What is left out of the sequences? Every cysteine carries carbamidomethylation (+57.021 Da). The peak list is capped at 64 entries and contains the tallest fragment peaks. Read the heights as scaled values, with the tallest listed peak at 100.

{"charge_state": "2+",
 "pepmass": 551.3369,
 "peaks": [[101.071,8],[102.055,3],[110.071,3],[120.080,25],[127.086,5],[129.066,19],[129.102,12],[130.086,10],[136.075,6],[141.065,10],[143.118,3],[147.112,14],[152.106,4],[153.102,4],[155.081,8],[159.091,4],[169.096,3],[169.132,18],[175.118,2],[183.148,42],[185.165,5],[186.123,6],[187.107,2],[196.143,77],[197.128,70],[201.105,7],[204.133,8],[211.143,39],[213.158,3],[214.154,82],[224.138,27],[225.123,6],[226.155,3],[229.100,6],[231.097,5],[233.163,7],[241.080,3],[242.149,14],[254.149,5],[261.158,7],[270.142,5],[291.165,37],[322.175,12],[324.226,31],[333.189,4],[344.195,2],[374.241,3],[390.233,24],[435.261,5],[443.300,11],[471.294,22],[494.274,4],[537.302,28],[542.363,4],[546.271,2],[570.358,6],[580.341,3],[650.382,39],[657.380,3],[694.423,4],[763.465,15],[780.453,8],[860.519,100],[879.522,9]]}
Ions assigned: y1 +K 147.112 | y2 +G 204.133 | y3 +S 291.165 | y4 +V 390.233 | y5 +F 537.302 | y6 +L 650.382 | y7 +L 763.465 | y8 +P 860.519 | b2 +QL 242.149 | y1-H2O 129.102 | y1-NH3 130.086 | y2-H2O 186.123 | y2-NH3 187.107 | b2-H2O 224.138 | b2-NH3 225.123 | b3-NH3 322.175 | b4-NH3 435.261 | b6-H2O 694.423 | a1 101.071 | a2 214.154 | int LP-CO 183.148 | int LP 211.143 | int LF-CO 233.163 | int LF 261.158 | int LPL 324.226 | int LLF 374.241 | int PLLF 471.294 | int PLLFV 570.358 | immonium F 120.080
Plausible peptides:
1. QLPLLFVSGK	99%
Molecular formula: C53H88N12O13
Calculated monoisotopic mass: 1100.6594 Da
Matched intensity: 66%
Backbone bonds with an ion: 8 of 9
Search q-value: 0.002
Order not shown by the fragments: Q1-L2

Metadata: Digestion protease: trypsin. MS instrument: Q Exactive. Processing: isotope clusters collapsed and converted to charge 1; other peaks left as measured.